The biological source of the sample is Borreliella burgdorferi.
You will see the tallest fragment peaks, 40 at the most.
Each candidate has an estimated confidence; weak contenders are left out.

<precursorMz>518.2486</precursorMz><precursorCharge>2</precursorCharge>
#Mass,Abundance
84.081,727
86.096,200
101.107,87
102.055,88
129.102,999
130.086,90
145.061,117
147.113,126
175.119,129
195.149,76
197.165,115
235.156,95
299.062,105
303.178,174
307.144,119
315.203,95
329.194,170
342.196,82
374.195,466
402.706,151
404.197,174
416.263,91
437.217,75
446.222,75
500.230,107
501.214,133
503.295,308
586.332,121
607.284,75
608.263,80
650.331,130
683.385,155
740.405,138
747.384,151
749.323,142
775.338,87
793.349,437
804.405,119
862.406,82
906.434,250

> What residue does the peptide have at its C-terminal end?
R, that is, arginine.

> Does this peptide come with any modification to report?
Yes, this peptide has oxidation on M6.

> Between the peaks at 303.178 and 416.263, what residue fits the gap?
Between the peaks lies a gap of 113.085, matching leucine or isoleucine (L/I), for which the residue mass is 113.084.

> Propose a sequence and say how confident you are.
1) SGSGPM[Oxidation]SIGAR (99%)

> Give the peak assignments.
y7 2+	374.195
y5	503.295
Imm-L/I	86.096
y3	303.178
y7-CH4SO	683.385
y8 2+	402.706
y7	747.384
y8-CH4SO	740.405
y6	650.331
y1	175.119
y6-CH4SO	586.332
y8	804.405
b2	145.061
y4	416.263
y7-CH4SO 2+	342.196
y9 2+	446.222
y9-H2O 2+	437.217

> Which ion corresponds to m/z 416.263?
The identity of the m/z 416.263 peak is y4: the last 4 residues (IGAR), charge 1+.

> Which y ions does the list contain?
y1, y3, y4, y5, y6, y7, y8 and y9.

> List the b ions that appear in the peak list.
b2.

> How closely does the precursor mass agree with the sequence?
Theoretical m/z = 518.2480, thus error = +1.1 ppm.